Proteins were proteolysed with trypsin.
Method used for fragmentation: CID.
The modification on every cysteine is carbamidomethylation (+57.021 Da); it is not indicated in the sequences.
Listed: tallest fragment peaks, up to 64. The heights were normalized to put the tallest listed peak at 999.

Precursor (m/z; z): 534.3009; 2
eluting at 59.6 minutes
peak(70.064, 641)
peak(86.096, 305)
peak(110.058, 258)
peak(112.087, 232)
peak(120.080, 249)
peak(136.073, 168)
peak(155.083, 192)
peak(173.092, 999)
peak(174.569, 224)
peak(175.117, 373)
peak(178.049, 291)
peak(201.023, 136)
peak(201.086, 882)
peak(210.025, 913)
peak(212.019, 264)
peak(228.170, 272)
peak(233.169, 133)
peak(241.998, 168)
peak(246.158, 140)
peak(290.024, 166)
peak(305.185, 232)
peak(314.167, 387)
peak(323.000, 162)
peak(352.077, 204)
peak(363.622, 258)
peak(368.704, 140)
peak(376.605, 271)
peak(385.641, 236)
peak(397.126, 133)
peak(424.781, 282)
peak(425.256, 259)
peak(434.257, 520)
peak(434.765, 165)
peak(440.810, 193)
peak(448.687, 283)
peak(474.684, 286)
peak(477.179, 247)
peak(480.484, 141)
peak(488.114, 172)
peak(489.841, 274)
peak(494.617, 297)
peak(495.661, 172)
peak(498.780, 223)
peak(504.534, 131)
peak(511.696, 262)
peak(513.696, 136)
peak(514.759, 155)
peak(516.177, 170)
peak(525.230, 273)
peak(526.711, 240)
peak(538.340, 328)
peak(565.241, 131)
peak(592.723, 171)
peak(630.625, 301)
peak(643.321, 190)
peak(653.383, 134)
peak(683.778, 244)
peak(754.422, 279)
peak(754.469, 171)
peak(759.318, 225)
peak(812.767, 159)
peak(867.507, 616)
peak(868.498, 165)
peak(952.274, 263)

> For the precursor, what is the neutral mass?
1066.587 Da, found by subtracting 1.00728 from the m/z and multiplying the difference by 2.

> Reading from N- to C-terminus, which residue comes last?
The residue is arginine (R).

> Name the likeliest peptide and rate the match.
AELTDLHIR
Confidence: 90%

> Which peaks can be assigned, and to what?
* 86.096 = immonium L/I
* 112.087 = immonium R-NH3
* 173.092 = a(2)
* 175.117 = y(1)
* 201.086 = b(2)
* 314.167 = b(3)
* 368.704 = y(6)-H2O 2+
* 425.256 = y(3)
* 434.257 = y(7) 2+
* 498.780 = y(8) 2+
* 538.340 = y(4)
* 643.321 = b(6)
* 653.383 = y(5)
* 754.422 = y(6)
* 867.507 = y(7)